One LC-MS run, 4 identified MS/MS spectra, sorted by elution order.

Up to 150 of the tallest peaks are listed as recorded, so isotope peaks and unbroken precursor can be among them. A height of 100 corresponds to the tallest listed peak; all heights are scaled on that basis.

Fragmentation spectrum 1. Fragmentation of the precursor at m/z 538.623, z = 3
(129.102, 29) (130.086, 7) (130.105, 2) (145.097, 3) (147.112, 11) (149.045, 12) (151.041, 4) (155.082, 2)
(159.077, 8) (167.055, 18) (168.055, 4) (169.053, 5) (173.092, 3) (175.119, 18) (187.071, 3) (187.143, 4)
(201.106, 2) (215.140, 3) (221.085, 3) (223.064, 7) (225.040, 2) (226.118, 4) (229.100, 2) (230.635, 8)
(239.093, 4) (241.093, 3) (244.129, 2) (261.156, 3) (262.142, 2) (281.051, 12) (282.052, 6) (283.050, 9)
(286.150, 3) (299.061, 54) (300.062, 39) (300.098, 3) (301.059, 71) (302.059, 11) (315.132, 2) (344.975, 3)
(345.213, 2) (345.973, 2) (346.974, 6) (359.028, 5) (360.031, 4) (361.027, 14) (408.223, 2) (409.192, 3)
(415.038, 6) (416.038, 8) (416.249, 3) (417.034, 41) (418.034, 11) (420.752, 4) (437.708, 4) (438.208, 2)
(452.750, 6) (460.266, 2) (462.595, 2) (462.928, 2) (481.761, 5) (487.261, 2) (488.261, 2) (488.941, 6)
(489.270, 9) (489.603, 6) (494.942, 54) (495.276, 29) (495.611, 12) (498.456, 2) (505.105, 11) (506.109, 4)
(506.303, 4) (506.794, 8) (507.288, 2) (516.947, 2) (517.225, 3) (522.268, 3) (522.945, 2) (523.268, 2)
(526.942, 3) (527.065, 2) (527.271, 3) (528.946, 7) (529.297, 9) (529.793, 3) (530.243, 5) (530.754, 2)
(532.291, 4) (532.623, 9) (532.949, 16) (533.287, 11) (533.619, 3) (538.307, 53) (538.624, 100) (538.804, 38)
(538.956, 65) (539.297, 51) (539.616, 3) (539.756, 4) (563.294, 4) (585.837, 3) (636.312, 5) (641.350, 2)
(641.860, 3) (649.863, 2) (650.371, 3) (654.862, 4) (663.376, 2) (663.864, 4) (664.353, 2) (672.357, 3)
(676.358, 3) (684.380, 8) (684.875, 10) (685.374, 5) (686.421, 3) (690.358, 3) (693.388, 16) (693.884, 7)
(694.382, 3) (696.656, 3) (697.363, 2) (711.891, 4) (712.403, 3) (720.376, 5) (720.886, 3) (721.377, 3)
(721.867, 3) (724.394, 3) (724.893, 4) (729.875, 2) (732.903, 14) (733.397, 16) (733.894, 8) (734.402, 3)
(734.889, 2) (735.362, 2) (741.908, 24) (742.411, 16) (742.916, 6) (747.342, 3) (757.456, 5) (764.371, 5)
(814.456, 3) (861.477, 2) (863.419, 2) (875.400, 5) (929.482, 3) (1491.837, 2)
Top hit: MPSQITRKPDRER
Confidence: 0.99
PTMs: none
Species: Mus musculus
Peak labels: 175.119 y1, 201.106 a2, 229.100 b2, 230.635 y3²⁺, 286.150 y2-H2O, 460.266 y3, 462.595 y11³⁺, 462.928 y11³⁺ M+1, 494.942 y12³⁺, 495.276 y12³⁺ M+1, 495.611 y12³⁺ M+2, 529.297 y8²⁺, 532.623 parent-H2O³⁺, 532.949 parent-NH3³⁺, 533.287 parent-NH3³⁺ M+1, 533.619 parent-NH3³⁺ M+2, 538.624 parent³⁺, 538.956 parent³⁺ M+1, 585.837 y9²⁺, 641.350 y10-NH3²⁺, 649.863 y10²⁺, 684.380 y11-H2O²⁺, 684.875 y11-NH3²⁺, 685.374 y11-NH3²⁺ M+1, 693.388 y11²⁺, 693.884 y11²⁺ M+1, 694.382 y11²⁺ M+2, 720.376 b12²⁺, 732.903 y12-H2O²⁺, 733.397 y12-NH3²⁺, 733.894 y12-NH3²⁺ M+1, 734.402 y12-NH3²⁺ M+2, 741.908 y12²⁺, 742.411 y12²⁺ M+1, 742.916 y12²⁺ M+2

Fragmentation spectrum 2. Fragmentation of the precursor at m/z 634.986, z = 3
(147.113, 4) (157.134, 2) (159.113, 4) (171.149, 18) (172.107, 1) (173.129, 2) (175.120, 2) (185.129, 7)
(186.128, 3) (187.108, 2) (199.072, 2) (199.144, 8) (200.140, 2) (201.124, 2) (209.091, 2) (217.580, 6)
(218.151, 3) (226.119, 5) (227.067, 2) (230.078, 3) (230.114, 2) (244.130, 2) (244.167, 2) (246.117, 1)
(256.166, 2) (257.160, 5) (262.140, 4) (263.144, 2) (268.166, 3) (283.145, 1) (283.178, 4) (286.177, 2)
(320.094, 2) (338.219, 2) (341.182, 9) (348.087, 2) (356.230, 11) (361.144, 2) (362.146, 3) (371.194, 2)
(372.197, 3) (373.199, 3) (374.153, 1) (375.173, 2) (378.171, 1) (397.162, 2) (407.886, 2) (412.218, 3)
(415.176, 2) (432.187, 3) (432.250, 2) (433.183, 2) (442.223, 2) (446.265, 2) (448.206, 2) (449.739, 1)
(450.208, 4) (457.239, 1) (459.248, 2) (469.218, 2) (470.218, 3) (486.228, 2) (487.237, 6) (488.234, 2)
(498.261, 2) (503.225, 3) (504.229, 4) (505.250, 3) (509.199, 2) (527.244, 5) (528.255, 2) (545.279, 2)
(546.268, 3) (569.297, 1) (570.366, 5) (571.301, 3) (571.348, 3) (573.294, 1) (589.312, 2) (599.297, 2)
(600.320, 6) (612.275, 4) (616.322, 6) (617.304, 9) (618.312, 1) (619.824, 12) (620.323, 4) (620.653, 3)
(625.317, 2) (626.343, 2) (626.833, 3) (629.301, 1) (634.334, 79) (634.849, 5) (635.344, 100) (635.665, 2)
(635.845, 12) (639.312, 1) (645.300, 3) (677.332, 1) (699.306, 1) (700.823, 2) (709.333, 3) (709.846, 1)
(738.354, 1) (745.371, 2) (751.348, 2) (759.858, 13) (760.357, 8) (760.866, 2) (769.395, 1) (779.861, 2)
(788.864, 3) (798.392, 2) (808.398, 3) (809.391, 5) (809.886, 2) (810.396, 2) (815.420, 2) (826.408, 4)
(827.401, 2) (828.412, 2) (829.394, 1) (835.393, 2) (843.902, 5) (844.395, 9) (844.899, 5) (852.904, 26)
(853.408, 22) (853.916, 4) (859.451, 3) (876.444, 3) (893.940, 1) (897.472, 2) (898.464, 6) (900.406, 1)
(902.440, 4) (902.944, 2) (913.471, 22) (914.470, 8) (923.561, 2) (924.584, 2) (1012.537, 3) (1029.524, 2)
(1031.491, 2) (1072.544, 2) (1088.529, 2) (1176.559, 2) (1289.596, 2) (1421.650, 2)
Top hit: VVSVTQNSGSENRNFHK
Confidence: 0.99
PTMs: none
Species: Mus musculus
Peak labels: 147.113 y1, 171.149 a2, 199.144 b2, 268.166 b3-H2O, 286.177 b3, 528.255 y4-NH3, 545.279 y4, 629.301 parent-NH3³⁺, 645.300 y11²⁺, 700.823 y12-NH3²⁺, 709.333 y12²⁺, 751.348 y13-NH3²⁺, 759.858 y13²⁺, 760.357 y13²⁺ M+1, 798.392 b8-NH3, 809.391 y14²⁺, 809.886 y14²⁺ M+1, 815.420 b8, 843.902 y15-H2O²⁺, 844.395 y15-NH3²⁺, 844.899 y15-NH3²⁺ M+1, 852.904 y15²⁺, 853.408 y15²⁺ M+1, 853.916 y15²⁺ M+2, 893.940 y16-NH3²⁺, 902.440 y16²⁺, 902.944 y16²⁺ M+1, 1031.491 y8, 1088.529 b11, 1289.596 y11

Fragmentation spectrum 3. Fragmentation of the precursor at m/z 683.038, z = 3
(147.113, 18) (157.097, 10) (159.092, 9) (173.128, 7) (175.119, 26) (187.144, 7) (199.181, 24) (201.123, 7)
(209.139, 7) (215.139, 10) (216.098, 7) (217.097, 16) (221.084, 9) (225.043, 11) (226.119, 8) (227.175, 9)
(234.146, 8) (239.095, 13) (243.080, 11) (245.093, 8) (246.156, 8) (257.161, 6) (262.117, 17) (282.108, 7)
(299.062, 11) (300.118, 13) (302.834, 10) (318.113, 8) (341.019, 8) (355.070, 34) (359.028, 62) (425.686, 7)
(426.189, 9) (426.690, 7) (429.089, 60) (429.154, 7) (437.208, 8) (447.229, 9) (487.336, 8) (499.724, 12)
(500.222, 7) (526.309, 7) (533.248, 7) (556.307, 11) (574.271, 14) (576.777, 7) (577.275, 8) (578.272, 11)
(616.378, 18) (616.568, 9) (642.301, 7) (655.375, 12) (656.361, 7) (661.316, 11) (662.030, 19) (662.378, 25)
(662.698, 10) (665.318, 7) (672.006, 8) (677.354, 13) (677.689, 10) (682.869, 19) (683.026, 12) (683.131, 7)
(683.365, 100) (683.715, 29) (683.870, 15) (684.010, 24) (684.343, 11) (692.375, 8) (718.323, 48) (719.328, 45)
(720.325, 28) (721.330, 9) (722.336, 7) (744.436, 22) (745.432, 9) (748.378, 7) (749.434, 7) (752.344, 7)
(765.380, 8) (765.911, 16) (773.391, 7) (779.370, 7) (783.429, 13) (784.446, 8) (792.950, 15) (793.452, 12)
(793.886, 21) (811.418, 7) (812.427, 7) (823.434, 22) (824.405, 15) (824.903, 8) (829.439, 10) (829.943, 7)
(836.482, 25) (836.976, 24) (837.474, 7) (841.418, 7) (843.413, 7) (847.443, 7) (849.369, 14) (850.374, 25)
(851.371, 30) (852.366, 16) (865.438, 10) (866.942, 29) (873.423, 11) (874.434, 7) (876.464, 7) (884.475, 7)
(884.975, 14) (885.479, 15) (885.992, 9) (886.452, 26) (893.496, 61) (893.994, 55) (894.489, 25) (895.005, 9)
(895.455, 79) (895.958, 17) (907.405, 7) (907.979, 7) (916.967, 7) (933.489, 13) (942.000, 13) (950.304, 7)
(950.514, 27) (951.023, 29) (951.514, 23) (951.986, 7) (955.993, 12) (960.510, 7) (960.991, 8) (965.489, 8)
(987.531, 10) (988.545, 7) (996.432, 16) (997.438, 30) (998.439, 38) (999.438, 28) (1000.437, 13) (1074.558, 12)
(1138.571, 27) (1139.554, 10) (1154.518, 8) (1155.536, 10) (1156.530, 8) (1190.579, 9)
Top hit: FNNSSLRIEELQEALRK
Confidence: 0.99
PTMs: none
Species: Mus musculus
Peak labels: 147.113 y1, 245.093 b2-NH3, 262.117 b2, 487.336 y4, 616.378 y5, 677.354 parent-NH3³⁺, 677.689 parent-NH3³⁺ M+1, 744.436 y6, 749.434 y12²⁺, 784.446 y13-NH3²⁺, 792.950 y13²⁺, 793.452 y13²⁺ M+1, 836.482 y14²⁺, 836.976 y14²⁺ M+1, 837.474 y14²⁺ M+2, 884.975 y15-NH3²⁺, 885.479 y15-NH3²⁺ M+1, 893.496 y15²⁺, 893.994 y15²⁺ M+1, 894.489 y15²⁺ M+2, 942.000 b16-H2O²⁺, 950.514 y16²⁺, 951.023 y16²⁺ M+1, 1190.579 b10

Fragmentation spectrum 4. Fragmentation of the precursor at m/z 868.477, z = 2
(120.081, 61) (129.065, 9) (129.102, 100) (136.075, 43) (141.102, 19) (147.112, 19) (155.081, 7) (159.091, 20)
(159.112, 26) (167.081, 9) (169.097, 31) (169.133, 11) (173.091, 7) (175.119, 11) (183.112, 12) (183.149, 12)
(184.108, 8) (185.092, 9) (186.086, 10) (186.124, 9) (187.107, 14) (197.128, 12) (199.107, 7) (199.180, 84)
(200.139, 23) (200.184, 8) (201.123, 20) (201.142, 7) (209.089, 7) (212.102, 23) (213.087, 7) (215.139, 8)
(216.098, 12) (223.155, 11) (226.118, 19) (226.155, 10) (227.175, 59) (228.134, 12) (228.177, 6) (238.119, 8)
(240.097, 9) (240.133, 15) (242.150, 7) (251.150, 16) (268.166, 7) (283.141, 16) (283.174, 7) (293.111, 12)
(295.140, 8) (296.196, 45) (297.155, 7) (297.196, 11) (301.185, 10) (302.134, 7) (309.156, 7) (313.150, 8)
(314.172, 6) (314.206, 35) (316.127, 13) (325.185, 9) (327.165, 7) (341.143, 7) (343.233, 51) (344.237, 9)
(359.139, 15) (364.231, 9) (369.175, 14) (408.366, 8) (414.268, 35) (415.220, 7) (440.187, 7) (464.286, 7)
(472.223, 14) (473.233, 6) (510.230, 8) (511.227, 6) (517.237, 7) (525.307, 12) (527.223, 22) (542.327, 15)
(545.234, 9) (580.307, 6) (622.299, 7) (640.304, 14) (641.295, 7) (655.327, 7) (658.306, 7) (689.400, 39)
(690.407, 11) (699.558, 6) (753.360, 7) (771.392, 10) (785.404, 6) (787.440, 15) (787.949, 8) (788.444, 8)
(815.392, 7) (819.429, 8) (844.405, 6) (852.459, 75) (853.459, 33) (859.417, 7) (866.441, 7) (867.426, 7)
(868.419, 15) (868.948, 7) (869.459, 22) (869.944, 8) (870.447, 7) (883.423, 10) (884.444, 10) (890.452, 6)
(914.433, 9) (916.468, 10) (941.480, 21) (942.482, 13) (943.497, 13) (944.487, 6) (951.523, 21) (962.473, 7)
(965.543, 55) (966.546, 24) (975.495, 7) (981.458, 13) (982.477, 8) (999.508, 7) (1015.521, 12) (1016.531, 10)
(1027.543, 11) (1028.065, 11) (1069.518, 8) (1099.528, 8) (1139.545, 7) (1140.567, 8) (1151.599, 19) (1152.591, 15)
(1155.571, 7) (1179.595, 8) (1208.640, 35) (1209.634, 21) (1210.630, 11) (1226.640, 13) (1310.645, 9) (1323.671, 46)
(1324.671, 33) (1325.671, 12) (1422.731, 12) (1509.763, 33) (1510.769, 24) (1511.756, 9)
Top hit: LLSVDGWIYFQAPVK
Confidence: 0.99
PTMs: none
Species: Mus musculus
Peak labels: 120.081 immonium F, 129.102 y1-H2O, 136.075 immonium Y, 141.102 int AP-CO, 147.112 y1, 159.091 immonium W, 159.112 int SV-CO, 169.097 int AP, 169.133 int PV-CO, 183.112 int LS-H2O, 187.107 int SV, 197.128 int PV, 199.180 a2, 200.184 a2 M+1, 201.123 int LS, 227.175 b2, 228.177 b2 M+1, 268.166 int APV, 296.196 b3-H2O, 297.155 int QAP, 297.196 b3-H2O M+1, 302.134 int SVD, 314.206 b3, 343.233 y3, 344.237 y3 M+1, 414.268 y4, 415.220 int LSVD, 510.230 int YFQA, 525.307 y5-NH3, 542.327 y5, 689.400 y6, 690.407 y6 M+1, 771.392 b7, 852.459 y7, 853.459 y7 M+1, 965.543 y8, 966.546 y8 M+1, 1208.640 y10, 1209.634 y10 M+1, 1210.630 y10 M+2, 1323.671 y11, 1324.671 y11 M+1, 1325.671 y11 M+2, 1422.731 y12, 1509.763 y13, 1510.769 y13 M+1

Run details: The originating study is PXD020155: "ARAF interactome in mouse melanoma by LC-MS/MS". Material from Mus musculus was analysed. The sample: strain: NRAS-mutated mouse melanoma cells; material: cultured melanoma cells; medium: HAM F-12 with 10% fetal bovine serum; extract: anti-ARAF immunoprecipitation, on-bead tryptic digest. For digestion, trypsin was used. MS/MS on Q Exactive HF-X, fragmentation by HCD.